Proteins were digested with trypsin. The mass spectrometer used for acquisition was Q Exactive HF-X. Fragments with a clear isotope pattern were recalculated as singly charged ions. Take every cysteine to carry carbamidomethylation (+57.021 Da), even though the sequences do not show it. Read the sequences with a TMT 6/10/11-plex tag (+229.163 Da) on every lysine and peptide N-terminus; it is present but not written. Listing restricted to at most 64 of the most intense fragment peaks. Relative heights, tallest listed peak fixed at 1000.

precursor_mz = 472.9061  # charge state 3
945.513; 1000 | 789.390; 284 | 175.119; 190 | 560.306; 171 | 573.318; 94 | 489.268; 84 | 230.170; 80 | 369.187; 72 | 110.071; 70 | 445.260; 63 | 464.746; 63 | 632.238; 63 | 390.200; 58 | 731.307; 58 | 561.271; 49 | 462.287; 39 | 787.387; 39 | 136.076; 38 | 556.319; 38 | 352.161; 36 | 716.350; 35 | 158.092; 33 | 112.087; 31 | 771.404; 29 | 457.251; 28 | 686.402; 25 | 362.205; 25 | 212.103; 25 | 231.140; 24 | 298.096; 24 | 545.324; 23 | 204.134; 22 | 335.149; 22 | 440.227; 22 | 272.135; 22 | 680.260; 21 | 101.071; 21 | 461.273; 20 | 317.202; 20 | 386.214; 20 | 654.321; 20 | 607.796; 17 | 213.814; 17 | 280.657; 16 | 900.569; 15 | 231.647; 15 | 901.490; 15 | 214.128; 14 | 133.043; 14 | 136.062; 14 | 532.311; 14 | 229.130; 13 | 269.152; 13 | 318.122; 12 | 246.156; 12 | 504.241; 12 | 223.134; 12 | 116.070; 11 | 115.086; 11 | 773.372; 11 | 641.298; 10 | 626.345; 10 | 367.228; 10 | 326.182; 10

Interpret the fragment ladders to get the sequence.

The precursor sits at m/z 472.9061 with charge 3+, so the neutral mass is 1415.696 Da.

The y series is read from the C-terminus and starts from water plus a proton (19.018):
y1 175.119: +156.101 = R
y2 335.149: +160.030 = C(+57.02)
y4 632.238: +297.089 = a gap (could be C(+57.02) + H, in either order)
y5 731.307: +99.069 = V
Remainder from the last y ion to MH+: 685.40 = a gap, left open

The b ions, taken from the N-terminus, build up from a proton (1.007):
b1 317.202: +316.195 = S with the terminal +229.16
b2 445.260: +128.058 = Q
b3 573.318: +128.058 = Q
b4 686.402: +113.084 = L/I

Partial sequence: SQQLV{297.089}CR. L stands for leucine or isoleucine, which have the same mass.

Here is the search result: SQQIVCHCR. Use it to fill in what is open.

Gap 297.089 -> C[+57.0215]H (297.090)
Total: 1415.696 Da calculated, 1415.696 Da from the precursor.

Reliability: 0.99
Identified fragments: 175.119 y1 | 573.318 b3 | 230.170 tag ion | 110.071 imm(H) | 445.260 b2 | 632.238 y4 | 731.307 y5 | 158.092 y1-NH3 | 112.087 imm(R-NH3) | 686.402 b4 | 298.096 internal CH | 545.324 a3 | 335.149 y2 | 101.071 imm(Q) | 317.202 b1 | 133.043 imm(C(cam)) | 318.122 y2-NH3